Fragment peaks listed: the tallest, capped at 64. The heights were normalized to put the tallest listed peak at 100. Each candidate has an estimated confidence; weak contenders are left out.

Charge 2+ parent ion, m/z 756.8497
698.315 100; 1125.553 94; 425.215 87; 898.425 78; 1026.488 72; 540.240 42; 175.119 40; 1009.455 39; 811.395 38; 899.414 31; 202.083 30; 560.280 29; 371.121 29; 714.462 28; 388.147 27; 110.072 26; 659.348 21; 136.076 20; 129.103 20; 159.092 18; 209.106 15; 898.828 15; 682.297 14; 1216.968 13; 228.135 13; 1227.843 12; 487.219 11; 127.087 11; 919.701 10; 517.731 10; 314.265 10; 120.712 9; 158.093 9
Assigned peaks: 136.076 immonium Y | 158.093 y1-NH3 | 175.119 y1 | 202.083 b2 | 228.135 int(VQ) | 371.121 b4-NH3 | 388.147 b4 | 425.215 y3 | 487.219 b5 | 540.240 y4 | 698.315 y6 | 811.395 y7 | 898.425 y8 | 1009.455 y9-NH3 | 1026.488 y9 | 1125.553 y10
Suggested sequence: SNGEVQSISAN(+0.98)SYR - very strong, 99%
Molecular formula: C61H97N19O26
Calculated monoisotopic mass: 1511.6852 Da
Share of listed intensity explained: 71%
Cleavages seen: 9 of 13
From protein: Phage tail protein (HWQ14_08370, A0A7H8UCV9)
Residues: 421-434
Measured neutral mass: 1511.685 Da

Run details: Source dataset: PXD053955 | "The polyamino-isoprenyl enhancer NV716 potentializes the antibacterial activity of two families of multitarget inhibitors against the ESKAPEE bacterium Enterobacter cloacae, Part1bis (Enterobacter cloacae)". The biological material was derived from Enterobacter cloacae. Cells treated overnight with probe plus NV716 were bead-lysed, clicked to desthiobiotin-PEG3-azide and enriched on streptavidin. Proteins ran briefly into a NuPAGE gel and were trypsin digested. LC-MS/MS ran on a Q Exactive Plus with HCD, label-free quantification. Sample conditions: strain: ATCC 23355; material: cell lysate; extract: streptavidin enrichment of click-labelled proteins. The proteins underwent trypsin digestion. The instrument in this experiment was Q Exactive Plus. Processing: isotope clusters collapsed and converted to charge 1; other peaks left as measured.